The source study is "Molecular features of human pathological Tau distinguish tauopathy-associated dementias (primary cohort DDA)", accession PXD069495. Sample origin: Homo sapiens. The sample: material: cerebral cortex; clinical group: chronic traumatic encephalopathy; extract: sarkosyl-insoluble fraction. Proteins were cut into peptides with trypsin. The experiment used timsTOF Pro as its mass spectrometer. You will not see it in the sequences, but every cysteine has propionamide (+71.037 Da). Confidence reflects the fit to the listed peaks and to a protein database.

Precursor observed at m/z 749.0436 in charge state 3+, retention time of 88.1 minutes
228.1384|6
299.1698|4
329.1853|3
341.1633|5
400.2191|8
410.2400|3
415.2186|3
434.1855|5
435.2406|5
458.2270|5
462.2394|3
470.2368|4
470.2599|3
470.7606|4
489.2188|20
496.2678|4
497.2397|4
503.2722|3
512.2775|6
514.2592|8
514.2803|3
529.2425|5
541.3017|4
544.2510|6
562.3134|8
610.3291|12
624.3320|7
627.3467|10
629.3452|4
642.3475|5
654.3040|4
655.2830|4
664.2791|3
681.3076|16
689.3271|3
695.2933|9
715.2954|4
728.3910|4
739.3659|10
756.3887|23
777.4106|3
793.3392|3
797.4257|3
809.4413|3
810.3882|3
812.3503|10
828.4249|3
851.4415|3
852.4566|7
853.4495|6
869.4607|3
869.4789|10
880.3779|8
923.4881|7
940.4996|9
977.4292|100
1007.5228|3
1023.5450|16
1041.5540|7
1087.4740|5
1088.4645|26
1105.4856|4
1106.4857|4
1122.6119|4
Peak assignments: b2 = 228.1384, b3 = 299.1698, b4 = 400.2191, ELAT internal = 415.2186, y3 = 434.1855, TNIE internal = 458.2270, NIEL internal = 470.2599, y8^2 = 489.2188, b5-NH3 = 497.2397, b5 = 514.2592, PGQNF internal = 544.2510, b6 = 627.3467, PGQNFH internal = 681.3076, y5 = 695.2933, a7 = 728.3910, b7-NH3 = 739.3659, b7 = 756.3887, b8-NH3 = 852.4566, b8 = 869.4789, y7 = 880.3779, b9-NH3 = 923.4881, b9 = 940.4996, y8 = 977.4292, b10-H2O = 1023.5450, b10 = 1041.5540, y9-NH3 = 1088.4645, y9 = 1105.4856, y9 13C = 1106.4857, b11-H2O = 1122.6119
Proposed peptide: LNATNIELATVQPGQNFHMF, 99%
Modified residues: none
Molecular formula: C100H153N27O30S
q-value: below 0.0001
Protein match: Proteasome subunit alpha type-5 (PSMA5, P28066)
Taxon: Homo sapiens
Neutral mass: 2244.109 Da
Termini: one end was not made by the enzyme